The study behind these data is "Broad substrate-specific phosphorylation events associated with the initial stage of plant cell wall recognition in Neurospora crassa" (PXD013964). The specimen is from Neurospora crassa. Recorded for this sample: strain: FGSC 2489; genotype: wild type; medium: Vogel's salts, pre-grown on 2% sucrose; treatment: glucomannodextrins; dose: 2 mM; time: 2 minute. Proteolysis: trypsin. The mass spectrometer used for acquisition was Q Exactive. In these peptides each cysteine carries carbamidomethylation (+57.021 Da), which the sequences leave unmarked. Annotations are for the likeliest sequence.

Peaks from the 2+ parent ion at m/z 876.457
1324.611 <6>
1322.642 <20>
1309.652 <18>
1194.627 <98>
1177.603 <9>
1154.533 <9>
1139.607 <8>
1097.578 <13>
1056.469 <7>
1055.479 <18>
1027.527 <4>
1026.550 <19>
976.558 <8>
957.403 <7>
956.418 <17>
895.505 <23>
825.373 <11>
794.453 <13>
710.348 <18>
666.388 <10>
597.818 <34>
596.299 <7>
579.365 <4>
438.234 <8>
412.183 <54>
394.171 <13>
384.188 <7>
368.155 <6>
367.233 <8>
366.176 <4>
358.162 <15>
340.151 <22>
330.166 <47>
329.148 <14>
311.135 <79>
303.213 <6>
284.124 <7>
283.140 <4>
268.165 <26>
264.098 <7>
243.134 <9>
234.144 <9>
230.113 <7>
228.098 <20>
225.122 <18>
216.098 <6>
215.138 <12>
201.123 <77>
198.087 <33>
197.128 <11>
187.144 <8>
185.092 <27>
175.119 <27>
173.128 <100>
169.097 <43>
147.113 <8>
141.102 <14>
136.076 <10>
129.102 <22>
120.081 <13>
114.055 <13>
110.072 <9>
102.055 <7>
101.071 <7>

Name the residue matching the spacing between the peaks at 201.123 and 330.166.
The spacing comes out at 129.043. That corresponds to glutamate (E), residue mass 129.043.

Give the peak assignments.
y1 = 175.12, y2 = 303.21, y4 = 579.37, y5 = 666.39, y6 = 794.45, y7 = 895.51, y8 = 1026.55, y9 = 1097.58, y10 = 1194.63, y10^2 = 597.82, y11 = 1309.65, b2 = 201.12, b3 = 330.17, y10-NH3 = 1177.60, a2 = 173.13, int. PA-CO = 141.10, int. PA = 169.10, int. QS-H2O = 198.09, int. IE-CO = 215.14, int. QS = 216.10, int. IE-H2O = 225.12, int. TQ = 230.11, int. IE = 243.13, int. DPA = 284.12, int. ELD-H2O = 340.15, int. ELD = 358.16, immonium Q = 101.07, immonium E = 102.06, immonium Y = 136.08

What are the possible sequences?
SIELDPAMTQSYIKR (prob. 99%)

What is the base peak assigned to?
Identity of m/z 173.128: a2 - the first 2 residues (SI), charge 1+, minus CO.

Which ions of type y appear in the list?
y1, y2, y4, y5, y6, y7, y8, y9, y10 and y11.

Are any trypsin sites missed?
Yes, 1: after K14.

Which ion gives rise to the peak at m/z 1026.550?
The signal at m/z 1026.550 corresponds to y8, namely the last 8 residues (MTQSYIKR), charge 1+.